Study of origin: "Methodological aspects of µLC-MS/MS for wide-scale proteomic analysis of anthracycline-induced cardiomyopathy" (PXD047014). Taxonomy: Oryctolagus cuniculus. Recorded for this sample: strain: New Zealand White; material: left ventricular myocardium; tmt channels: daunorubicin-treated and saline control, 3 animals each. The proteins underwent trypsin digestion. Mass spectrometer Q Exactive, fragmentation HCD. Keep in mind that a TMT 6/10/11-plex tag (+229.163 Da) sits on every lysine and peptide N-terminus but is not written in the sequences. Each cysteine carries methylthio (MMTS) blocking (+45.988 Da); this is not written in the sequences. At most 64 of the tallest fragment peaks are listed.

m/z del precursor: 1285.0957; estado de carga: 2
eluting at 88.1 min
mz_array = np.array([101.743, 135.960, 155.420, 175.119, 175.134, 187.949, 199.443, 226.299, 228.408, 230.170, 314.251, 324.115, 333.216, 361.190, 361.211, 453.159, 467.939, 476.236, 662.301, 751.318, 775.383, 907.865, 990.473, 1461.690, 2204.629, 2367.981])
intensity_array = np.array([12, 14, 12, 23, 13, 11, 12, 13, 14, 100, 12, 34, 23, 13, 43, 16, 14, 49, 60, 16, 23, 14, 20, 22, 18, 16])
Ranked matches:
  MDADLSQLQTEVEEAVQECR - 99%
Modifications: only the fixed ones | Formula: C101[13C]4H174N27[15N]O40S3 | Precursor mass error: +2.3 ppm | Explained intensity: 70% | Bonds covered: 10 of 19 | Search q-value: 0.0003 | Protein's organism: Oryctolagus cuniculus | Observed mass: 2568.177 Da
Identified fragments: {"tag ion": 230.17, "b4": 662.30, "b2": 476.24, "b1": 361.21, "y2": 324.12, "y1": 175.12, "a1": 333.22, "b5": 775.38, "b11": 1461.69, "b7": 990.47, "y3": 453.16, "y6": 751.32}